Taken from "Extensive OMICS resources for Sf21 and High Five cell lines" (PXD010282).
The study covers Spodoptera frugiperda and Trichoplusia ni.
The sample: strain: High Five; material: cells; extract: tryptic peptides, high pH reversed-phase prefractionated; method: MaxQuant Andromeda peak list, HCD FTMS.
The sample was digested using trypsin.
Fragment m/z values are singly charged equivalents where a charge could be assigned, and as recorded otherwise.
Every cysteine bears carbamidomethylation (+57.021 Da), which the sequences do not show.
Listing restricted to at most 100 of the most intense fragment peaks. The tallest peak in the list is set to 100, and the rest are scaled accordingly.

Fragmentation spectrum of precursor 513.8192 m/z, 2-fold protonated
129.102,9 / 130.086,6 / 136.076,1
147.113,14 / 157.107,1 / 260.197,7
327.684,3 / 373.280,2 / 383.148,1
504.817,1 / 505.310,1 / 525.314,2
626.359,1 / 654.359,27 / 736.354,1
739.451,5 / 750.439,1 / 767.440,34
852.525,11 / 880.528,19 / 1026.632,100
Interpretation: RPTAVELLK
Conf.: 98%
Modified residues: none | Theoretical neutral mass: 1025.6233 Da | Precursor mass error: +0.5 ppm | Explained intensity: 98% | Bond coverage: 4 of 8 | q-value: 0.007 | Order taken from the database: R1-V5
Annotation: 129.10 -> y1-H2O, 130.09 -> y1-NH3, 147.11 -> y1, 260.20 -> y2, 327.68 -> b6²⁺, 373.28 -> y3, 504.82 -> precursor-H2O²⁺, 505.31 -> precursor-NH3²⁺, 525.31 -> b5, 626.36 -> a6, 654.36 -> b6, 739.45 -> a7, 767.44 -> b7, 852.53 -> y8-H2O, 880.53 -> b8, 1026.63 -> precursor